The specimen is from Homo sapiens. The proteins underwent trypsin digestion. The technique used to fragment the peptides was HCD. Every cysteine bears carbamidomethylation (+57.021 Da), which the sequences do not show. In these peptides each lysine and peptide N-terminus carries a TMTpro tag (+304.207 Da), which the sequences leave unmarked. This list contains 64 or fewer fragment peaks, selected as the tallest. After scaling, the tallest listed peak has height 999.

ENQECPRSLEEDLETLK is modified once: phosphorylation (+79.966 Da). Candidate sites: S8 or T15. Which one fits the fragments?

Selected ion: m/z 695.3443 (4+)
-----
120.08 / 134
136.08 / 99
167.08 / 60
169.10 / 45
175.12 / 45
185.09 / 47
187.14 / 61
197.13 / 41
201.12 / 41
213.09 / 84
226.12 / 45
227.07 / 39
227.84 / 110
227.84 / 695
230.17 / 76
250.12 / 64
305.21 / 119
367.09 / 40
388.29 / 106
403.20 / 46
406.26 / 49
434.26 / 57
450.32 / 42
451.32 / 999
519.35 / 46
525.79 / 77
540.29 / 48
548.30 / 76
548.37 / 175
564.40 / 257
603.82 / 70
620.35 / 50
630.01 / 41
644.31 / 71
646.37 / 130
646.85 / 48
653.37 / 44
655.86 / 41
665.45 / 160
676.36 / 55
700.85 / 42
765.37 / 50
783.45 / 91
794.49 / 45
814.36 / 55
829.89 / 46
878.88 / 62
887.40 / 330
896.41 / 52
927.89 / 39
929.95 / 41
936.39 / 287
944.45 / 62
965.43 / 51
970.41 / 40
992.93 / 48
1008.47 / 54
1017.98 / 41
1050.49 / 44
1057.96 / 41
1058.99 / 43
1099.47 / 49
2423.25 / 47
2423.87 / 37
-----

The ion evidence from y3 at 665.45, b11^2 at 878.88 and b12^2 at 936.39 matches a modified S8 and not a modification on T15. It is on S8, making the peptide ENQECPRS(ph)LEEDLETLK.

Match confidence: 99%
Interpreted peaks:
| m/z | ion |
|---|---|
| 451.32 | y1 |
| 564.40 | y2 |
| 665.45 | y3 |
| 794.49 | y4 |
| 434.26 | b1 |
| 548.30 | b2 |
| 676.36 | b3 |
| 965.43 | b5 |
| 814.36 | b10^2 |
| 878.88 | b11^2 |
| 936.39 | b12^2 |
| 992.93 | b13^2 |
| 644.31 | b8-H3PO4^2 |
| 700.85 | b9-H3PO4^2 |
| 765.37 | b10-H3PO4^2 |
| 829.89 | b11-H3PO4^2 |
| 887.40 | b12-H3PO4^2 |
| 1008.47 | b14-H3PO4^2 |
| 1058.99 | b15-H3PO4^2 |
| 1099.47 | b15-NH3^2 |
| 406.26 | a1 |
| 305.21 | intact tag |